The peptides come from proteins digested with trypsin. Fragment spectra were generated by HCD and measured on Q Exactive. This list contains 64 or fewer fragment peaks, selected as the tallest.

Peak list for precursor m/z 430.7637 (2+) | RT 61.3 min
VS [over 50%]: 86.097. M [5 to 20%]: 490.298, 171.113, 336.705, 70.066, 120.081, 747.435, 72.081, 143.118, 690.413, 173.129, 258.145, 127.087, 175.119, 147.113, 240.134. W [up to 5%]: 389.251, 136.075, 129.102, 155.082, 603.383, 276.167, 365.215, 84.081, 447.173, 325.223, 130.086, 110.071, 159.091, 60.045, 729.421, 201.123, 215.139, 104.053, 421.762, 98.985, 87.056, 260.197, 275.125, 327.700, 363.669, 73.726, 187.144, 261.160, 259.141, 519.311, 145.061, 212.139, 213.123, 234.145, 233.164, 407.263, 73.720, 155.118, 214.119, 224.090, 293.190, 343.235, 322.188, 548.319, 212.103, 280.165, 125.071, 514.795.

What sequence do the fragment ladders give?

The 2+ precursor at m/z 430.7637 corresponds to a neutral mass of 859.513 Da.

With water plus a proton (19.018) as the starting point, the y ladder from the C-terminus reads:
y1 175.119: +156.101 = R
y2 276.167: +101.048 = T
y3 389.251: +113.084 = L/I
y4 490.298: +101.047 = T
y5 603.383: +113.085 = L/I
y6 690.413: +87.030 = S
y7 747.435: +57.022 = G
From the end of the y ladder to the whole peptide (MH+): 113.09 = L/I

b series | from N-terminus | start H+ (1.007):
b2 171.113: +170.106 = a gap that could be A + V, or G + L/I
b3 258.145: +87.032 = S

The assignment is LGSLTLTR, and calculation gives its mass as 859.513 Da. Caveat: nothing in these steps tells L from I.

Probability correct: 99%
Peak identities:
60.045  S immonium
86.097  L/I immonium
143.118  a2
145.061  internal-GS
171.113  b2
173.129  internal-SL-CO
175.119  y1
187.144  internal-LT-CO
201.123  internal-SL
215.139  internal-LT
240.134  b3-H2O
258.145  b3
259.141  y2-NH3
276.167  y2
293.190  y5-H2O²⁺
336.705  y6-H2O²⁺
365.215  y7-H2O²⁺
389.251  y3
421.762  parent-H2O²⁺
490.298  y4
603.383  y5
690.413  y6
729.421  y7-H2O
747.435  y7